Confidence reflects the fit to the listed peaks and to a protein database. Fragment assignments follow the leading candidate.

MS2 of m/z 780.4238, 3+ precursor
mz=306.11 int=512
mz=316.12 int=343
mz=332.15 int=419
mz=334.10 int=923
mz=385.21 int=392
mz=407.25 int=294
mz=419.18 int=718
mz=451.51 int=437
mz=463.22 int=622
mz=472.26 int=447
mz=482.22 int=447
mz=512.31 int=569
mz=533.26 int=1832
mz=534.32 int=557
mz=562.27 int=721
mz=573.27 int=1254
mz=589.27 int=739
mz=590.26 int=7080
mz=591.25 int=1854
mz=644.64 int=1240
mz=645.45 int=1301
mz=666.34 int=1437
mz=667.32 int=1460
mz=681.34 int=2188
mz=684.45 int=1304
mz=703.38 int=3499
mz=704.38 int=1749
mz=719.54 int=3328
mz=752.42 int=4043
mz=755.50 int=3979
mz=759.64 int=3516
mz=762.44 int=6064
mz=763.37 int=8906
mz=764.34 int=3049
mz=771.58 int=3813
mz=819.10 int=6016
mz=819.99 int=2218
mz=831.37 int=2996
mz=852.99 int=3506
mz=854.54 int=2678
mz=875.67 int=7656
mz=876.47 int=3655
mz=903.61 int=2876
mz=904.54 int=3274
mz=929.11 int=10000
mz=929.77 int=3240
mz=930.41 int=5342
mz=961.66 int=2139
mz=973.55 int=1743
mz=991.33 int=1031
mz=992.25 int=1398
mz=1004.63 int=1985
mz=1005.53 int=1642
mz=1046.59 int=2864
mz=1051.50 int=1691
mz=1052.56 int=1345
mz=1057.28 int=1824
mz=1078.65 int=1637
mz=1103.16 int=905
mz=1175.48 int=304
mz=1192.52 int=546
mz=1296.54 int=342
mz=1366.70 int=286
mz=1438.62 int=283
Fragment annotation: 332.15 -> y2, 419.18 -> y3, 533.26 -> y4, 590.26 -> y5, 703.38 -> y6, 831.37 -> y7, 973.55 -> y9, 644.64 -> y12 2+, 1057.28 -> y19 2+, 1051.50 -> b9, 1366.70 -> b12, 719.54 -> b13 2+, 819.10 -> b15 2+, 875.67 -> b16 2+, 1004.63 -> b19 2+, 573.27 -> y5-NH3, 589.27 -> a5, 534.32 -> y4 M+1, 591.25 -> y5 M+1, 704.38 -> y6 M+1, 1052.56 -> b9 M+1
Proposed sequence: LLEFNQGK[+8.0142]LPFAAAQIGNSFR[+10.0083]
P(correct): 99%
Not ruled out: none close
Mods: a heavy SILAC label on K8 and a heavy SILAC label on R21
Precursor error: -2.4 ppm
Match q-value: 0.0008
From protein: Glycine--tRNA ligase (GARS1, P41250)
Protein's organism: Homo sapiens
Order not shown by the fragments: E3-L9, P10-A12, F20-R21

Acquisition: Sample from Homo sapiens. Experimental condition: strain: 293T; material: cell lysate; extract: streptavidin affinity purification. Digestion enzyme: trypsin. MS used: LTQ Orbitrap Velos. Low-resolution MS/MS; allow 0.5 m/z on fragment masses.